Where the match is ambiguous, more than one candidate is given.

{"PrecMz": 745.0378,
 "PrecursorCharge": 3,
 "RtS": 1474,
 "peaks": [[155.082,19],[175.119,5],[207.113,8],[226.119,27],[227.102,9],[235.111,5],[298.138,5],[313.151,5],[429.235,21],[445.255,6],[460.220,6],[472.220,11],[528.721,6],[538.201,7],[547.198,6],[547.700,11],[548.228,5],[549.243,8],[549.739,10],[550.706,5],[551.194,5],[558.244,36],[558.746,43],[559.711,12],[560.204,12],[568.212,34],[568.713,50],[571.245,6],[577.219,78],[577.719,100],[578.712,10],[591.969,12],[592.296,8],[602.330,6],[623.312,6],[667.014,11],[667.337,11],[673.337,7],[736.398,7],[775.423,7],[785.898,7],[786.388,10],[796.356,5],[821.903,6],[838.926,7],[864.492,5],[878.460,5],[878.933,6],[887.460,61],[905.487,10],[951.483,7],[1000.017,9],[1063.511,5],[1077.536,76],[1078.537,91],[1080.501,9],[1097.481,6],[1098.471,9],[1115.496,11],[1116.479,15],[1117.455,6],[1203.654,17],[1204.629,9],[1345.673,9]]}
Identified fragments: 429.235 y4+, 623.312 y6+ +GH, 736.398 y7+ +L, 864.492 y8+ +K, 1203.654 y11+ +PNQ, 602.330 y11++, 838.926 y17++, 887.460 y18++ +P, 1000.017 y21++ +PGA, 235.111 b2+ +FS, 460.220 b5+ +PGA, 951.483 b20++, 878.460 y18-H2O++, 878.933 y18-NH3++, 207.113 a2+
Best hit: FSPGAPGGSGSQPNQKLGHPEAL
Assignment confidence: 90%
Chemical formula: C97H149N29O32 | Calculated mass: 2232.0923 Da | Mass error: -0.3 ppm | Explained intensity: 17% | Cleavages seen: 9 of 22 | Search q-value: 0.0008 | Taxon: Homo sapiens | Neutral mass: 2232.092 Da

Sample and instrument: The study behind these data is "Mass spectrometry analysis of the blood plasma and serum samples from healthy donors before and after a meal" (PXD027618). Taxonomy: Homo sapiens. Experimental condition: material: blood serum; clinical group: healthy; extract: endogenous peptides (below 10 kDa ultrafiltrate, C18 desalted). Proteolytic digestion was not part of the sample preparation. The spectra were recorded on Q Exactive HF.